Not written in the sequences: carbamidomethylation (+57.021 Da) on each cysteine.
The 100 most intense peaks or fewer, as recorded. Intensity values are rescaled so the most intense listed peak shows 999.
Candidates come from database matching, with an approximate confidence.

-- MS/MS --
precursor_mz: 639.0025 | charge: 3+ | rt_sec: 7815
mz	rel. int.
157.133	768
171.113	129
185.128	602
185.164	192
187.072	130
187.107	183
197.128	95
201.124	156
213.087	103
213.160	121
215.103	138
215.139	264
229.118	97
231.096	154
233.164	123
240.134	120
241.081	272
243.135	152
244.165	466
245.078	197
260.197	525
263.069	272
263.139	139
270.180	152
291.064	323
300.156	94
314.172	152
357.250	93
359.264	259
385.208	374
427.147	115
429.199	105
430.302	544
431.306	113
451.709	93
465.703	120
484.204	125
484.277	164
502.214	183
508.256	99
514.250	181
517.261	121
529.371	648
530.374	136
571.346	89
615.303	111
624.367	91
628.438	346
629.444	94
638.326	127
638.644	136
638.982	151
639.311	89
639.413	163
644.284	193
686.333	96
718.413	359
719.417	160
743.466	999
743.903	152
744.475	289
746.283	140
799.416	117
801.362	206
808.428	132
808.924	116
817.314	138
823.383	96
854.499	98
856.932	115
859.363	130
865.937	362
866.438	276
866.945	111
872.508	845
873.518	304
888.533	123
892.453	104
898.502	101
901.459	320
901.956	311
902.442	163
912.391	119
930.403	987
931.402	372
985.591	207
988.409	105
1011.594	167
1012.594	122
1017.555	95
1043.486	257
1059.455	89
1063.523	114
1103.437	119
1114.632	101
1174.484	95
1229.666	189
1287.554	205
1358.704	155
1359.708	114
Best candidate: LADEKEDELEDVVAVLK, probability 99%
Modified residues: none
Share of listed intensity explained: 69%
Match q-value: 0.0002
Organism: Aquifex aeolicus
Termini: one end was not made by the enzyme
Marked peaks: y7 at 743.466, b8 at 930.403, y8 at 872.508, a2 at 157.133, y5 at 529.371, b2 at 185.128, y4 at 430.302, y2 at 260.197, int. DVVA at 385.208, b8 13C at 931.402, y15++ at 865.937, y6 at 628.438, y16++ at 901.459, y16++ 13C at 901.956, y8 13C at 873.518, y7 13C at 744.475, y15++ 13C at 866.438, int. EL-CO at 215.139, y3 at 359.264, b9 at 1043.486, y9 at 985.591, b7 at 801.362, b11 at 1287.554, int. DE at 245.078, b11++ at 644.284, int. VL-CO at 185.164, y11 at 1229.666, int. DV-CO at 187.107, int. DEKE at 502.214, y12 at 1358.704, int. EL at 243.135, int. DVV at 314.172, y13++ at 743.903, int. VVA at 270.180, int. DV at 215.103, y5 13C at 530.374, y14++ at 808.428, int. AD at 187.072, int. VA at 171.113, int. VL at 213.160, b8++ at 465.703, b8-H2O at 912.391, y14-H2O++ at 799.416, y14++ 13C at 808.924, y15-H2O++ at 856.932, y12 13C at 1359.708, y4 13C at 431.306, y15++ 13C2 at 866.945, b4 at 429.199, y16-H2O++ at 892.453, y10 at 1114.632, y8-H2O at 854.499, b6 at 686.333, y6 13C at 629.444, b3 at 300.156

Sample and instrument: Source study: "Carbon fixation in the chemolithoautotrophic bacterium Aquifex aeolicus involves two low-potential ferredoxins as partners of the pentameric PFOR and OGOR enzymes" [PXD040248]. In terms of species, the sample is from Aquifex aeolicus. The sample: strain: VF5; material: cells; medium: SME mineral medium with thiosulfate under H2/CO2; time: late exponential phase; extract: total protein extract (5% SDS), S-Trap digestion. Enzyme used for proteolysis: trypsin. The fragmentation method was HCD, and the measurements were made on Q Exactive.